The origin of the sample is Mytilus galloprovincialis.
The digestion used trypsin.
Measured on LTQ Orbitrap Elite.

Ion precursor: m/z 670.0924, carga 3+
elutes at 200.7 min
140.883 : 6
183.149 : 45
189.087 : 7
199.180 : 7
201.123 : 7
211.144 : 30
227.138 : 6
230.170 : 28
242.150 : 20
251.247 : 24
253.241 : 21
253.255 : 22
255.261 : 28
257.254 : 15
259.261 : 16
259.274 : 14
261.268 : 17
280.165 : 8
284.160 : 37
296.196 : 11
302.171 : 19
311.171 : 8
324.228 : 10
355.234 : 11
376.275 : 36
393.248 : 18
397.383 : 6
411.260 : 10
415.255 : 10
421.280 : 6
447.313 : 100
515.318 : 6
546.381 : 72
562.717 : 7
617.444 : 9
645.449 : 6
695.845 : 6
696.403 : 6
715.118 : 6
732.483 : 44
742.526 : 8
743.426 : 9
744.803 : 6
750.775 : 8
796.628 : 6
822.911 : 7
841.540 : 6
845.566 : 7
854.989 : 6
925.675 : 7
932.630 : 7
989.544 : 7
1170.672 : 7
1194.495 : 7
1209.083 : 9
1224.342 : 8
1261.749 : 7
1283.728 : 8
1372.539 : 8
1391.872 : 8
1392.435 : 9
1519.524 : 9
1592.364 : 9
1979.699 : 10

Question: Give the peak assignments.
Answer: {"376.275": "y1 +K[TMT6plex]", "447.313": "y2 +A", "546.381": "y3 +V", "645.449": "y4 +V", "732.483": "y5 +S", "845.566": "y6 +L", "189.087": "b2 +TS", "302.171": "b3 +I", "415.255": "b4 +I", "743.426": "b7 +QLS", "284.160": "b3-H2O", "324.228": "internal-LPL", "355.234": "internal-IIQ", "411.260": "internal-LSPL", "421.280": "internal-PLPL", "230.170": "whole tag"}

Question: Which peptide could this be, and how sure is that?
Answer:
1. TSIIQLSPLPLLSVVAK[TMT6plex] - very high, 99%

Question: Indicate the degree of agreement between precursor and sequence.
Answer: Theoretical m/z 670.0922; mass error +0.4 ppm.

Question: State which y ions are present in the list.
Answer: y1, y2, y3, y4, y5 and y6.

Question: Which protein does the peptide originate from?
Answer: Obscurin-RhoGEF (MGAL_10B050380, A0A8B6D3Z8), residues 2316 to 2332.